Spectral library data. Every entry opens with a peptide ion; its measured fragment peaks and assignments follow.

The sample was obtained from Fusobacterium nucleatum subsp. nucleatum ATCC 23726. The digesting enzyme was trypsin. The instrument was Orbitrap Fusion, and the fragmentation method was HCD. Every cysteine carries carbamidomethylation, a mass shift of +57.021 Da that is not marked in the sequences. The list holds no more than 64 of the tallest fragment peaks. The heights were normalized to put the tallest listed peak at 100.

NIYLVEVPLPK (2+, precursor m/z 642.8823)
129.1019 2 y1-H2O
136.0756 17 Imm-Y
141.1022 4
147.1126 2 y1
155.1178 9
173.4238 2
173.4620 2
183.1127 12
183.1494 3 internal-PL-CO
185.1651 2 internal-LV-CO
197.1285 1 internal-VP
200.1397 100 a2
200.1732 2
211.1452 4 internal-PL
213.1606 3 internal-LV
226.1555 6 y2-H2O
228.1350 36 b2
229.1264 6
244.1662 50 y2
249.1607 13 internal-IY-CO
277.1559 11 internal-IY
310.2146 1 internal-VPL
326.1738 2 internal-EVP
328.1884 4 internal-VEV
331.2065 1
332.1623 2
342.2041 6 internal-LVE
346.1783 2
357.2504 2 y3
363.2042 1 a3
373.1884 2 b3-H2O
374.1826 3
376.2256 4 internal-YLV
391.2004 25 b3
413.2781 1
425.2435 2 internal-VEVP
439.2573 3 internal-EVPL
441.2736 3 internal-LVEV
454.3048 54 y4
456.3033 1
477.2776 1
487.2697 2
504.2851 3 b4
505.2709 10 internal-YLVE
510.3312 1
538.3284 3
553.3737 13 y5
559.3223 1
576.3449 2
586.3417 2
602.3198 2
603.3476 1 b5
604.3384 3
651.4091 1
664.4049 2 y6-H2O
682.4172 13 y6
701.3906 2
715.4025 2
781.4855 24 y7
814.4689 1
894.5688 16 y8
1057.6318 22 y9
1180.7078 2
1181.7091 2
Est. probability: 0.99

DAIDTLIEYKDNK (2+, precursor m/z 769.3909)
129.1020 100 y1-H2O
130.0858 17 y1-NH3
136.0755 79 Imm-Y
147.1129 43 y1
157.1341 15
159.0763 37 a2
171.1133 17
173.4409 82
175.1175 21
183.1503 15
187.0709 52 b2
187.1444 19 internal-TL-CO
197.1296 13 internal-TL-H2O
199.1090 18
201.1238 18 internal-ID-CO
215.1387 22 internal-TL
217.0828 16 internal-DT
229.1174 25 internal-ID
233.0942 19
243.1374 14
244.1312 14 y2-NH3
250.1196 62
251.1049 14
255.1396 13
260.1974 31
261.1564 31 y2
292.1637 13 internal-YK
300.1551 32 b3
312.1581 23 internal-IDT-H2O
330.1685 31 internal-IDT
343.2362 15
376.1826 30 y3
403.1539 13
415.1859 18 b4
443.2530 16 internal-IDTL
498.2206 26 b5-H2O
504.2692 45 y4
505.2791 13
516.2288 21 b5
573.2651 12
611.3019 19 b6-H2O
649.3396 15 y5-H2O
650.3279 16
667.3425 47 y5
746.4612 34
747.4758 14
764.3502 12
778.3920 15
779.3760 17
796.3817 40 y6
797.4182 18
832.4199 15
909.4707 48 y7
929.4223 13
1001.5329 20
1022.5475 36 y8
1039.5352 17
1046.5060 17
1123.6105 24 y9
1159.5804 17
1237.7118 18
1238.6655 49
1258.6543 16
1387.7346 17
Est. probability: 0.99

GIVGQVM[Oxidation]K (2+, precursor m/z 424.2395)
98.0959 10
101.0710 5 Imm-Q
110.0707 11
112.0867 5
116.0703 5
120.0808 8
122.0812 8
126.0636 3
129.1019 37 y1-H2O
130.0855 9 y1-NH3
136.0752 11
143.0935 6
143.1175 100 a2
147.1128 21 y1
154.7730 3
157.1004 4
157.1331 5
158.0919 10
169.1031 6
169.1332 46
170.1345 4
171.1124 28 b2
173.4214 7
173.4576 20
175.1188 22
183.1154 4
185.1635 11
186.0866 9
197.1286 13
200.1400 4
226.1584 4
230.1513 12 y2-CH4SO
235.0818 12
240.1333 3
244.1659 23
247.1118 5
252.1116 5
259.1360 4
271.1295 20
282.1763 3
285.1555 26 internal-VGQ
294.1484 23 y2
310.1414 7
320.1697 4
321.1544 5
329.2220 9
356.2274 5
368.1918 5
375.2396 6
384.2243 5 internal-VGQV
393.2166 15 y3
407.1886 7
416.7055 5
472.2819 9
485.2548 11
504.2745 12
514.2997 36 y5-CH4SO
560.2952 6
578.2985 27 y5
587.3169 32
598.3350 19
613.3712 33 y6-CH4SO
651.3143 5
677.3644 13 y6
Est. probability: 0.99

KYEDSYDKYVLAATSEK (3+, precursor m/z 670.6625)
173.4386 11
201.1235 6
226.1191 22
235.1448 18 internal-YV-CO
244.1299 15 internal-DK
247.1447 15
258.1460 10 y2-H2O
263.1403 10 internal-YV
265.1192 5 internal-YE-CO
275.1414 7 b2-NH3
276.1552 13 y2
292.1669 9 b2
293.1139 7 internal-YE
363.1894 29 y3
366.1336 5 internal-DSY
389.1794 5
421.2097 10 b3
464.2378 31 y4
477.1661 6
495.1737 5 internal-YEDS
517.2626 6 y5-H2O
519.2135 5 b4-NH3
535.2758 36 y5
536.2524 21
555.3005 6
574.2598 6
579.2480 6
582.7674 17
587.7614 15 b9-H2O(2+)
588.2676 18 b9-H2O(2+)+i
596.7678 12 b9(2+)
605.2689 5
606.3111 75 y6
623.2753 9 b5
632.3015 13
639.2951 5
646.3067 6 b10(2+)
701.3820 7 y7-H2O
719.3973 100 y7
737.8780 5 y13(2+)
738.3647 7 b12(2+)
758.3386 6 a6
768.3323 6 b6-H2O
773.2828 7
786.3398 16 b6
795.3926 7 y14(2+)
800.4468 5 y8-H2O
818.4673 64 y8
825.4187 5
859.9119 8 y15(2+)
873.3828 5
883.3549 14 b7-H2O
901.3640 55 b7
918.3896 11
941.4484 12 y16(2+)
981.5324 39 y9
1012.4496 5
1029.4575 25 b8
1046.4200 12
1064.4275 8
1109.6254 7 y10
1163.5032 6
1174.5138 5 b9-H2O
1224.6625 6 y11
Est. probability: 0.99